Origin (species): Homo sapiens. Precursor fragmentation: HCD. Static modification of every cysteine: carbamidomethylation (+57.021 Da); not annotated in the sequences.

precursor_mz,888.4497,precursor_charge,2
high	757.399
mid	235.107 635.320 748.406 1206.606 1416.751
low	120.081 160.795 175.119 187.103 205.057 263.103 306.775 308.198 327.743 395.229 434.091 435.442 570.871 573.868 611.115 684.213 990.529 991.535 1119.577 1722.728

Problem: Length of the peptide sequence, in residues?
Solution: Residue count: 15.

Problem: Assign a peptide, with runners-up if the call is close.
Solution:
  DFPPLSEELISEMIR (confidence 99%)

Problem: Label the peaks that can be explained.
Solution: 175.119 is y1, 635.320 is y5, 748.406 is y6, 990.529 is y8, 1119.577 is y9, 1206.606 is y10, 1416.751 is y12, 757.399 is y13 2+, 263.103 is b2, 235.107 is a2, 308.198 is internal PPL, 395.229 is internal PPLS, 120.081 is immonium F, 991.535 is y8 isotope

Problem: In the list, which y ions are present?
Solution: y1, y5, y6, y8, y9, y10, y12 and y13.